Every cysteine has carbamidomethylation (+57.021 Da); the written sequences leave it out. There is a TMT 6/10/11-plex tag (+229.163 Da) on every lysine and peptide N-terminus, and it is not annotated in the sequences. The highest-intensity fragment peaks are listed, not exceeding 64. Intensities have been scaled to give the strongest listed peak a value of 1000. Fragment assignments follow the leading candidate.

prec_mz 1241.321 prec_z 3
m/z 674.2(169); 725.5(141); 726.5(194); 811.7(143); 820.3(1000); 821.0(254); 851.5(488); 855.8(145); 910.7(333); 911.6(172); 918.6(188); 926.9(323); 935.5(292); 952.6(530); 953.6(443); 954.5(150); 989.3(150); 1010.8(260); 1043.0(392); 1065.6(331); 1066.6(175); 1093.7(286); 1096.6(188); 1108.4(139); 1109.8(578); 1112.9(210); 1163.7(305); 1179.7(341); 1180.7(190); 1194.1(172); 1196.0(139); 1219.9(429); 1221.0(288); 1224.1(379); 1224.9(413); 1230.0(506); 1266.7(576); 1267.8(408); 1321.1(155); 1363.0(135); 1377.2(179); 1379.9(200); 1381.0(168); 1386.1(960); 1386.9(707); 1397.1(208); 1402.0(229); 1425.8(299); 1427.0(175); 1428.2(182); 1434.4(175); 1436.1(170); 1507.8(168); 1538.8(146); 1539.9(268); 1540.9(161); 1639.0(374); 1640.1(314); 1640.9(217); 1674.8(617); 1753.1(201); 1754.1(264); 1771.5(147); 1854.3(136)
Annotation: 851.5 (y(5)), 855.8 (y(14)²⁺), 910.7 (b(6)), 911.6 (b(6)+i), 935.5 (y(15)²⁺ or y(6)-NH3), 952.6 (y(6)), 1043.0 (b(17)²⁺ or y(17)²⁺), 1065.6 (y(7)), 1066.6 (y(7)+i), 1096.6 (b(8)), 1112.9 (b(19)-H2O²⁺), 1179.7 (y(8)), 1180.7 (y(8)+i), 1219.9 (b(21)-H2O²⁺), 1266.7 (y(9)), 1267.8 (y(9)+i), 1379.9 (y(10)), 1381.0 (y(10)+i), 1386.1 (b(24)²⁺), 1425.8 (b(11)), 1427.0 (b(11)+i), 1539.9 (b(12)), 1540.9 (b(12)+i), 1639.0 (b(13)), 1640.1 (b(13)+i)
Leading candidate: ILVNQLSVDDVNVLTCATGTLSNLTCNNSK
P(correct): 0.99
Other candidates: none close
Modifications: only the fixed ones; Bonds covered: 12 of 29; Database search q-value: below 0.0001; Protein match: Junction plakoglobin (JUP, P14923); Location: 395-424; Protein's organism: Homo sapiens; Measured neutral mass: 3720.941 Da

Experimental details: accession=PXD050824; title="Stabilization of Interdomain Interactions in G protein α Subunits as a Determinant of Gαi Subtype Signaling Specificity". Source organism: Homo sapiens. Digested with trypsin. MS/MS on Orbitrap Fusion, fragmentation by CID. MS2 resolution: low (0.5 m/z tolerance).